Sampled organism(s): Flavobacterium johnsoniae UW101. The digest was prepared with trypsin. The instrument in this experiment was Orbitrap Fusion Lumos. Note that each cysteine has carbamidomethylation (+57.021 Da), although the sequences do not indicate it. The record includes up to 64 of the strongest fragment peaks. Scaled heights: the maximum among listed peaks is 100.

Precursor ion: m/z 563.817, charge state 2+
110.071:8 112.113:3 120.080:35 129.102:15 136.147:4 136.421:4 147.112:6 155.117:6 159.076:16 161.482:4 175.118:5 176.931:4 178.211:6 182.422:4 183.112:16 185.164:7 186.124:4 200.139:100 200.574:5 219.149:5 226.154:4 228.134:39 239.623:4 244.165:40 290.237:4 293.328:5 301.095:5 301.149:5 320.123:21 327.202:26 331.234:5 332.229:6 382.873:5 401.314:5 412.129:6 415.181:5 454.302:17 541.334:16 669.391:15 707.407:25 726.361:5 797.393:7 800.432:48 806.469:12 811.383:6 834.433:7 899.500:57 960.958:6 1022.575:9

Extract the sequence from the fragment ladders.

Given a precursor m/z of 563.817 and a charge of 2+, the neutral mass equals 1125.619 Da.

y-ion ladder, read starting at the C-terminus, from H2O plus a proton (19.018):
y1 147.112: +128.094 = K
y2 244.165: +97.053 = P
y4 454.302: +210.137 = a gap that may be L/I + P (this step gives no order)
y5 541.334: +87.032 = S
y6 669.391: +128.057 = Q
y7 800.432: +131.041 = M
y8 899.500: +99.068 = V
Remainder from the last y ion to MH+: 227.13 = a gap that may be A + R, or L/I + N, or Q + V (this step gives no order)

b series from the N-terminal end, starting value H+ (1.007):
b2 228.134: +227.127 = a gap that may be A + R, or L/I + N, or Q + V (this step gives no order)
b3 327.202: +99.068 = V

These steps get as far as {227.127}VMQS{210.137}PK, leaving the gaps open.

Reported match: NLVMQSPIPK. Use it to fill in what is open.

227.127: NL, 227.127 by calculation
210.137: PI, 210.137 by calculation
Total: 1125.622 Da calculated, 1125.619 Da from the precursor.

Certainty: very high
Identified fragments:
a2: 200.139
y8: 899.500
y7: 800.432
y2: 244.165
b2: 228.134
b3: 327.202
y4: 454.302
y5: 541.334
y6: 669.391
y1-H2O: 129.102
y1: 147.112
y2-H2O: 226.154